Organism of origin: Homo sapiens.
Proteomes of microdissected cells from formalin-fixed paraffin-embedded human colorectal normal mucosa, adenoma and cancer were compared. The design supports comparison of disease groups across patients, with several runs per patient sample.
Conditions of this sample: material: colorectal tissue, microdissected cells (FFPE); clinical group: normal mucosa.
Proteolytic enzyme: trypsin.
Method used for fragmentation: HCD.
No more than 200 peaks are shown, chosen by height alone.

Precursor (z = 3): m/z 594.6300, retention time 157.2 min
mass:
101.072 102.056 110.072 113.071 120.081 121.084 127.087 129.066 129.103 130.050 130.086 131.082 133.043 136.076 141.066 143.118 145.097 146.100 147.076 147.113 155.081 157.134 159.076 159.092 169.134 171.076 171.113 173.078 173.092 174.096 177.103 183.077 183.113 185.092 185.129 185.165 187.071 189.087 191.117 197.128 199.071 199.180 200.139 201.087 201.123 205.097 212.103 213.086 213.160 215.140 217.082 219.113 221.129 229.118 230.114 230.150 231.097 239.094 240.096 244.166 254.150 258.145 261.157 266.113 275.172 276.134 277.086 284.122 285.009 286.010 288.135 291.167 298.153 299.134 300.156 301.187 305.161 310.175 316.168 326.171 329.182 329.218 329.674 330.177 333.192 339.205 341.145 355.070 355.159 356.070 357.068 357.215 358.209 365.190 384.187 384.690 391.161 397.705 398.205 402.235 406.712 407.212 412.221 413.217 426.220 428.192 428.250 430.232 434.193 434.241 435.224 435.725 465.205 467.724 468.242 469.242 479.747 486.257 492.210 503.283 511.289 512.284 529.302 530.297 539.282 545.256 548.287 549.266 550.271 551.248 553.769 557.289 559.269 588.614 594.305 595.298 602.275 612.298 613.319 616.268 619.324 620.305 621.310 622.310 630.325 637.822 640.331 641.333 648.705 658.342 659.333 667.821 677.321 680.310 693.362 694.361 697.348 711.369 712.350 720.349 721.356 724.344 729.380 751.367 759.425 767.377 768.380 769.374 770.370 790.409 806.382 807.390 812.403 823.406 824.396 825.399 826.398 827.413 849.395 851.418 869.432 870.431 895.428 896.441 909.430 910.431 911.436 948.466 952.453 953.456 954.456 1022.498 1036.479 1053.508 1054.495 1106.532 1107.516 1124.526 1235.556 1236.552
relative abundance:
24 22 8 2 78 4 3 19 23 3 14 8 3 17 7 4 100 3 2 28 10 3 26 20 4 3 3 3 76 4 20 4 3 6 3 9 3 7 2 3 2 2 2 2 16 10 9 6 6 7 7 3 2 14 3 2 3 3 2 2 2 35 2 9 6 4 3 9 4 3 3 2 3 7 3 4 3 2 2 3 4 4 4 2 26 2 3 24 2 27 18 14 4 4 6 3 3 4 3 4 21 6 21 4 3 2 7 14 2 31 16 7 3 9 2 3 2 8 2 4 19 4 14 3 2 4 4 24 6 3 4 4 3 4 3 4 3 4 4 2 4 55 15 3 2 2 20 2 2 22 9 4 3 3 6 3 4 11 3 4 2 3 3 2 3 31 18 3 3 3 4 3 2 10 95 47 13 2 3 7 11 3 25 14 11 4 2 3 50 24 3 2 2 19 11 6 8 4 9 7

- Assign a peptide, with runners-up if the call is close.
  TASGLVEATGAGFAN(deam)TWK
Estimated confidence: high, 99%

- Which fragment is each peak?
  y1 = 147.113; y2 = 333.192; y3 = 434.241; y4 = 549.266; y5 = 620.305; y6 = 767.377; y6^2 = 384.187; y7 = 824.396; y8 = 895.428; y9 = 952.453; y10 = 1053.508; y11 = 1124.526; b2 = 173.092; b5 = 430.232; b6 = 529.302; b7 = 658.342; b8 = 729.380; y1-H2O = 129.103; y1-NH3 = 130.086; y2-NH3 = 316.168; y7-H2O = 806.382; y9-H2O^2 = 467.724; y10-NH3 = 1036.479; y11-H2O = 1106.532; y11-NH3 = 1107.516; y11-H2O^2 = 553.769; y12-H2O = 1235.556; y13-H2O^2 = 667.821; b2-H2O = 155.081; b4-H2O = 299.134; b5-H2O = 412.221; b6-H2O = 511.289; b7-H2O = 640.331; b8-H2O = 711.369; b9-H2O = 812.403; b10-H2O = 869.432; a2 = 145.097; a5 = 402.235; parent-H2O^3 = 588.614; int(GA-CO) = 101.072; int(GA) = 129.066; int(AS-CO) = 131.082; int(AS-H2O) = 141.066; int(GL-CO) = 143.118; int(AS) = 159.076; int(GL) = 171.113; int(GF-CO) = 177.103; int(EA-H2O) = 183.077; int(LV-CO) = 185.165; int(AN(deam)) = 187.071; int(N(deam)T-CO) = 189.087; int(FA-CO) = 191.117; int(N(deam)T-H2O) = 199.071; int(EA) = 201.087; int(VE-CO) = 201.123; int(GF) = 205.097; int(ATG-H2O) = 212.103; int(LV) = 213.160; int(N(deam)T) = 217.082; int(FA) = 219.113; int(VE) = 229.118; int(ATG) = 230.114; int(SGL) = 258.145; int(AGF) = 276.134; int(TW) = 288.135; int(VEA) = 300.156; int(ASGL) = 329.182; int(SGLV) = 357.215; int(GFAN(deam)) = 391.161; immonium E = 102.056; immonium F = 120.081; immonium W = 159.092; immonium F 13C = 121.084; a2 13C = 146.100; b2 13C = 174.096; y6^2 13C = 384.690; y4 13C = 550.271; y5 13C = 621.310; y5 13C2 = 622.310; b7-H2O 13C = 641.333; y6 13C = 768.380; y7-H2O 13C = 807.390; y7 13C = 825.399; y7 13C2 = 826.398; b10-H2O 13C = 870.431; y9 13C = 953.456; y9 13C2 = 954.456; y12-H2O 13C = 1236.552

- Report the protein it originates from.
  Mucin-2 (MUC2, Q02817), residues 541 to 558.

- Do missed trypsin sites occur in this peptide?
  None.

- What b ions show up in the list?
  b2, b5, b6, b7 and b8.